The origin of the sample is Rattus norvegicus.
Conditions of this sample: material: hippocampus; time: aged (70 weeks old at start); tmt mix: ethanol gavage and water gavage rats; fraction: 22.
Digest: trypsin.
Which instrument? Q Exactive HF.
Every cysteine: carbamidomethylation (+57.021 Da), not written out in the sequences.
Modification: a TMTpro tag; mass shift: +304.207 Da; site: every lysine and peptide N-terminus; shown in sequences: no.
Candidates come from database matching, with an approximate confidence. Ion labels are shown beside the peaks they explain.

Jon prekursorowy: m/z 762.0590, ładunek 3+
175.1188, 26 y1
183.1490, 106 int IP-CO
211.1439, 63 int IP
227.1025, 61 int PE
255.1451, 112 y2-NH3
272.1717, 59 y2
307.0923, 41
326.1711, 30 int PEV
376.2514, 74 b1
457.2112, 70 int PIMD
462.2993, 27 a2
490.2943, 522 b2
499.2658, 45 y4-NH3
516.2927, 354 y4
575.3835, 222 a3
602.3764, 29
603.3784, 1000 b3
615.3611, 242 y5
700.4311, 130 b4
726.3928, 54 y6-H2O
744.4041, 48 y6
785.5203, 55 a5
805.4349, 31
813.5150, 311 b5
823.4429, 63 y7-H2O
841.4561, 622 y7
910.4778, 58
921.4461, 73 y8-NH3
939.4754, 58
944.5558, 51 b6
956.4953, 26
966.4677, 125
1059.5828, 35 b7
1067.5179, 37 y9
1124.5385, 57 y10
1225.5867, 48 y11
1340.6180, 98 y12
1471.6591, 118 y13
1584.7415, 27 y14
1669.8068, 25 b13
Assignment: ANIPIMDTGEN[Ammonia-loss]PEVPFPR - 0.75
Measured neutral mass: 2283.155 Da